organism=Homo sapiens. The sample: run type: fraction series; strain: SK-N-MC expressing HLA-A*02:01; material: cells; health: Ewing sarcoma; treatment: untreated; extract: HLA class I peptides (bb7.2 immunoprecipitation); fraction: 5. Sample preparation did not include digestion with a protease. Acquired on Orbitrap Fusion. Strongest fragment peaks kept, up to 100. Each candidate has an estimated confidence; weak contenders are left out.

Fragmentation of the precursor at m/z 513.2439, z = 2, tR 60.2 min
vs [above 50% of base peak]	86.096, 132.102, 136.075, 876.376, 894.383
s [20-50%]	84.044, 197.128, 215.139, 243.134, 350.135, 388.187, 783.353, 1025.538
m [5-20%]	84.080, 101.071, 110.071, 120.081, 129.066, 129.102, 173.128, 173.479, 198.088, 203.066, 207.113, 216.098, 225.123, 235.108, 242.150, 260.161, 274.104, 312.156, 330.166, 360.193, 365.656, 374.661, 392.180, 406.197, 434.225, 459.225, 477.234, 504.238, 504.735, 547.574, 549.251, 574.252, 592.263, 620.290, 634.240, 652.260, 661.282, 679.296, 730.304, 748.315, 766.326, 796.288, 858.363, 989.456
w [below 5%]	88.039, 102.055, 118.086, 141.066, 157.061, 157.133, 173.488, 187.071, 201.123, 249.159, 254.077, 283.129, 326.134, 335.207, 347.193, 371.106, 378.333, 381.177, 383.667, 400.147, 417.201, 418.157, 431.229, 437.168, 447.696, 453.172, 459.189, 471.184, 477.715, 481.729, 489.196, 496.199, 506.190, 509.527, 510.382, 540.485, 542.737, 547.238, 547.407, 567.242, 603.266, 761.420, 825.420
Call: ELYADSSQL
ID confidence: 99%
Other candidates: none close
Mods: none
Share of listed intensity explained: 72%
Bonds covered: 7 of 8
Protein match: BCL-6 corepressor (BCOR, Q6W2J9)
Measured neutral mass: 1024.473 Da
Order not shown by the fragments: E1-L2
Peak assignments: y1 at 132.10, y2 at 260.16, y3 at 347.19, y4 at 434.23, y5 at 549.25, y6 at 620.29, y7 at 783.35, b2 at 243.13, b3 at 406.20, b4 at 477.23, b5 at 592.26, b6 at 679.30, b7 at 766.33, b8 at 894.38, y2-H2O at 242.15, y3-NH3 at 330.17, y4-NH3 at 417.20, y6-NH3 at 603.27, b2-H2O at 225.12, b3-H2O at 388.19, b4-H2O at 459.23, b5-H2O at 574.25, b6-H2O at 661.28, b7-H2O at 748.32, b8-H2O at 876.38, a1 at 102.06, a2 at 215.14, parent-H2O++ at 504.24, parent-NH3++ at 504.74, internal AD at 187.07, internal SQ-H2O at 198.09, internal DS at 203.07, internal YA-CO at 207.11, internal SQ at 216.10, internal YA at 235.11, internal ADS at 274.10, internal YAD at 350.14, internal DSSQ at 418.16, internal YADS at 437.17, immonium E-H2O at 84.04, immonium L/I at 86.10, immonium D at 88.04, immonium Q at 101.07, immonium Y at 136.08